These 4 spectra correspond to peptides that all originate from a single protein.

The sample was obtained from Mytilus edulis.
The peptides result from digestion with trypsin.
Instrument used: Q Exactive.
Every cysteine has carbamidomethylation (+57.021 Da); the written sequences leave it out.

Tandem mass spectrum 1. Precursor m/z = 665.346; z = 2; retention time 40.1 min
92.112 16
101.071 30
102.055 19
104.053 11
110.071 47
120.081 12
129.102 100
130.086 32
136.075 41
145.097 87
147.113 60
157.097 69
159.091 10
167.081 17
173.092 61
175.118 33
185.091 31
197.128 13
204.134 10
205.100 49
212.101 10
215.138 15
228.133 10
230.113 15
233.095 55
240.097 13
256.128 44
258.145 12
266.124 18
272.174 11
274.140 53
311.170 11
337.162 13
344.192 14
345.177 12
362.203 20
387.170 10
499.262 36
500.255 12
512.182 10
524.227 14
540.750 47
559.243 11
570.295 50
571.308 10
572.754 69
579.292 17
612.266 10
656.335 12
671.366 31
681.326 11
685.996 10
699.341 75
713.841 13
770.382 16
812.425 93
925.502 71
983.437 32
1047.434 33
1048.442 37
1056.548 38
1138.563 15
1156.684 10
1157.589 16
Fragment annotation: 147.113 is y1 | 362.203 is y3 | 499.262 is y4 | 570.295 is y5 | 699.341 is y6 | 812.425 is y7 | 925.502 is y8 | 1056.548 is y9 | 1157.589 is y10 | 173.092 is b2 | 274.140 is b3 | 129.102 is y1-H2O | 130.086 is y1-NH3 | 344.192 is y3-H2O | 345.177 is y3-NH3 | 681.326 is y6-H2O | 256.128 is b3-H2O | 387.170 is b4-H2O | 500.255 is b5-H2O | 145.097 is a2 | 656.335 is precursor-H2O^2 | 205.100 is internal TM-CO | 233.095 is internal TM | 266.124 is internal HQ | 337.162 is internal AHQ | 101.071 is immonium Q | 102.055 is immonium E | 104.053 is immonium M | 110.071 is immonium H
Matches:
#1 TATMLLEAHQSK (0.99)

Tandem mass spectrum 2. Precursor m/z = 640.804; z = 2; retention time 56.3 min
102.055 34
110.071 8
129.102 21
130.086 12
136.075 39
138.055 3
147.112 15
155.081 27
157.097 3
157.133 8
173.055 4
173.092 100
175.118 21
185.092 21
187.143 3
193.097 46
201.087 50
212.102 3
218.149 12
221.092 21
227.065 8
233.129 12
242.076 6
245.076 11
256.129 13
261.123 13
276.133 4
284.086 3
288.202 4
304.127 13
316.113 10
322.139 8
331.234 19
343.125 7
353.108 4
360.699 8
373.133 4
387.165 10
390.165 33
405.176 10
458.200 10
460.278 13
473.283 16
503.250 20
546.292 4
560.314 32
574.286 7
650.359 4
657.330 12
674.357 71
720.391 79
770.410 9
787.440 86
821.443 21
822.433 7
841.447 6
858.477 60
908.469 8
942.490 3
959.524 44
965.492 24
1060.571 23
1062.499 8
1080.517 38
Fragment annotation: 147.112 is y1 | 218.149 is y2 | 331.234 is y3 | 460.278 is y4 | 720.391 is y6 | 360.699 is y6^2 | 821.443 is y7 | 908.469 is y8 | 965.492 is y9 | 1080.517 is y10 | 201.087 is b2 | 316.113 is b3 | 373.133 is b4 | 129.102 is y1-H2O | 130.086 is y1-NH3 | 1062.499 is y10-H2O | 173.092 is a2 | 390.165 is internal PYE | 503.250 is internal PYEL | 574.286 is internal PYELA | 102.055 is immonium E | 136.075 is immonium Y
Matches:
#1 AEDGSTPYELAK (0.99)

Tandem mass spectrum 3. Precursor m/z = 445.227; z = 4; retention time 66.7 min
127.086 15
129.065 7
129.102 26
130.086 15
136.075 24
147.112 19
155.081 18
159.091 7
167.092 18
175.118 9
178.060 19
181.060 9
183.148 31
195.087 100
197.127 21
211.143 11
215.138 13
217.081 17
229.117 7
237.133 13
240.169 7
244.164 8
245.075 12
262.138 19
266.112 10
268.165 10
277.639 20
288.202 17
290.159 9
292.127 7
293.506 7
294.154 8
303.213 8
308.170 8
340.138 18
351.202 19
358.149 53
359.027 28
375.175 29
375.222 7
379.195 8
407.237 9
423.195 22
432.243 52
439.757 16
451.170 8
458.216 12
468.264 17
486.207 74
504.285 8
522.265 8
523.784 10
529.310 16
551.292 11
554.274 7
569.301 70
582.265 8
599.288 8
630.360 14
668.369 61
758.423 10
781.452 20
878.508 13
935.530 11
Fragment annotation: 147.112 is y1 | 262.138 is y2 | 375.222 is y3 | 432.243 is y4 | 569.301 is y5 | 668.369 is y6 | 781.452 is y7 | 878.508 is y8 | 439.757 is y8^2 | 293.506 is y8^3 | 935.530 is y9 | 468.264 is y9^2 | 195.087 is b2 | 358.149 is b3 | 486.207 is b4 | 599.288 is b5 | 129.102 is y1-H2O | 130.086 is y1-NH3 | 551.292 is y5-H2O | 523.784 is y10-H2O^2 | 340.138 is b3-H2O | 582.265 is b5-NH3 | 167.092 is a2 | 458.216 is a4 | 127.086 is internal GP-CO | 155.081 is internal GP | 183.148 is internal PI-CO | 211.143 is internal PI | 217.081 is internal DE-CO | 229.117 is internal ID | 237.133 is internal VH | 245.075 is internal DE | 268.165 is internal GPI | 292.127 is internal YQ | 294.154 is internal VHG | 308.170 is internal HGL | 407.237 is internal IVHG | 423.195 is internal HGLD | 136.075 is immonium Y
Matches:
#1 GHYQIDEGPIVHGLDK (0.99)

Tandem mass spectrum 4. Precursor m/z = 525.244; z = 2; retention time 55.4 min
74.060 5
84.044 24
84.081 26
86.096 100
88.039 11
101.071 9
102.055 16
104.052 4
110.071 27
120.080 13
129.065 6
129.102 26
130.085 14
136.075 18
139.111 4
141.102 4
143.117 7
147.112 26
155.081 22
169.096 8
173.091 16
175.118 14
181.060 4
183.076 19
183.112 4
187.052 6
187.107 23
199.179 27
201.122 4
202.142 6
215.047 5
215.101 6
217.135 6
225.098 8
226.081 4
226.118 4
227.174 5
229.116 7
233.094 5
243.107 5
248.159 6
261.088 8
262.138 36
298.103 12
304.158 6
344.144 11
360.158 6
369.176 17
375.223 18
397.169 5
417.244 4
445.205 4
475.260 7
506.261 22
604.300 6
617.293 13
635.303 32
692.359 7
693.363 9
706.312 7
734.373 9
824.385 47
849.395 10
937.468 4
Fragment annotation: 147.112 is y1 | 262.138 is y2 | 375.223 is y3 | 506.261 is y4 | 635.303 is y5 | 734.373 is y6 | 849.395 is y7 | 129.102 is y1-H2O | 130.085 is y1-NH3 | 617.293 is y5-H2O | 183.076 is b2-H2O | 298.103 is b3-H2O | 397.169 is b4-H2O | 102.055 is a1 | 173.091 is a2 | 187.107 is internal DV-CO | 201.122 is internal VE-CO | 215.101 is internal DV | 229.116 is internal VE | 233.094 is internal EM-CO | 261.088 is internal EM | 344.144 is internal DVE | 360.158 is internal VEM | 84.044 is immonium E-H2O | 84.081 is immonium K-NH3 | 86.096 is immonium L/I | 88.039 is immonium D | 104.052 is immonium M
Matches:
#1 EADVEMIDK (0.99)

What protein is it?
Tyrosine-protein kinase (MEDL_33997, A0A8S3SQZ9).

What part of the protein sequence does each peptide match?
GHYQIDEGPIVHGLDK (111-126), EADVEMIDK (218-226), AEDGSTPYELAK (293-304), TATMLLEAHQSK (339-350).

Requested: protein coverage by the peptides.
They account for 49 of the protein's 809 residues (6%).